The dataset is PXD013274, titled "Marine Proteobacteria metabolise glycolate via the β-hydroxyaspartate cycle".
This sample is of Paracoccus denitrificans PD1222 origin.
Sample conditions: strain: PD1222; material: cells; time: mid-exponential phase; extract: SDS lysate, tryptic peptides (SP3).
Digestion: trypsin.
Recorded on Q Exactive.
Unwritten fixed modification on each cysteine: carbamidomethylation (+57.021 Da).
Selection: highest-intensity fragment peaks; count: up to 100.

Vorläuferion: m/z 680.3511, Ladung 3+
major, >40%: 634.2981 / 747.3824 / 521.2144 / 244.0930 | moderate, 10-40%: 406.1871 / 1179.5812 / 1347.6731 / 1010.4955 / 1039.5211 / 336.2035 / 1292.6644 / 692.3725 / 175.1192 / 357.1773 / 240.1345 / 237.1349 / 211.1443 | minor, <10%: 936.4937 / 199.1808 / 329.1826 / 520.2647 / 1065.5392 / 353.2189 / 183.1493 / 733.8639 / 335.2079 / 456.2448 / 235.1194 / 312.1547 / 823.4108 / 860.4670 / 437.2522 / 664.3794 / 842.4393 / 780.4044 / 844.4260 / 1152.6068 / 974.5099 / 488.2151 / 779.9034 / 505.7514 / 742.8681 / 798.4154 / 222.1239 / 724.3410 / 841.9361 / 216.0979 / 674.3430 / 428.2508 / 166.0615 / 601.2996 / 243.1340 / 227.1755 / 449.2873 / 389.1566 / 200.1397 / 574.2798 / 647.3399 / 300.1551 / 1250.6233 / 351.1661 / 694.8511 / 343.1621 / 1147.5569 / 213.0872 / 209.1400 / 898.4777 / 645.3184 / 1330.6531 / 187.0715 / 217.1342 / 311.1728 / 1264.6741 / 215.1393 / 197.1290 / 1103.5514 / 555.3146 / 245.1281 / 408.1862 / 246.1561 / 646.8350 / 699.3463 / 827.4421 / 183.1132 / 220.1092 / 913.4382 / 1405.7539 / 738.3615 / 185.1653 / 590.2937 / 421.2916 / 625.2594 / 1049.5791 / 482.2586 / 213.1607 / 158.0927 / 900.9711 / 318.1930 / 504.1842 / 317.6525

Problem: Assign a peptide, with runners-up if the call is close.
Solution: GGEIVVHPFENLLIDCAR - high

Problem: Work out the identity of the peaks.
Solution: 158.0927 is y1-17 | 175.1192 is y1 | 185.1653 is internal IV-28 | 187.0715 is internal GE | 199.1808 is internal LL-28 | 209.1400 is internal VH-28 | 213.1607 is internal IV | 215.1393 is internal EI-28 | 216.0979 is a3 | 217.1342 is internal PF-28 | 227.1755 is internal LL | 235.1194 is internal HP | 237.1349 is internal VH | 243.1340 is internal EI | 244.0930 is b3 | 245.1281 is internal PF | 246.1561 is y2 | 300.1551 is internal GEI | 317.6525 is y5^2 | 329.1826 is a4 | 336.2035 is internal VVH | 357.1773 is b4 | 389.1566 is y3-17 | 406.1871 is y3 | 428.2508 is a5 | 449.2873 is internal IVVH | 456.2448 is b5 | 488.2151 is internal PFEN | 504.1842 is y4-17 | 521.2144 is y4 | 555.3146 is b6 | 590.2937 is b11^2 | 601.2996 is internal PFENL | 634.2981 is y5 | 646.8350 is b12^2 | 647.3399 is b12^2 M+1 | 664.3794 is a7 | 674.3430 is y11^2 | 692.3725 is b7 | 733.8639 is y12-18^2 | 742.8681 is y12^2 | 747.3824 is y6 | 841.9361 is y14^2 | 842.4393 is y14^2 M+1 | 860.4670 is y7 | 898.4777 is y15^2 | 936.4937 is b9 | 974.5099 is y8 | 1065.5392 is b10 | 1103.5514 is y9 | 1179.5812 is b11 | 1250.6233 is y10 | 1264.6741 is a12 | 1292.6644 is b12 | 1330.6531 is y11-17 | 1347.6731 is y11 | 1405.7539 is b13

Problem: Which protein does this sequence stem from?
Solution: Phosphopantetheine adenylyltransferase (coaD, A1BAJ6), residues 66 to 83.

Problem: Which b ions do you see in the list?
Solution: b3, b4, b5, b6, b7, b9, b10, b11, b12 and b13.

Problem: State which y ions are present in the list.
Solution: y1, y2, y3, y4, y5, y6, y7, y8, y9, y10, y11, y12, y14 and y15.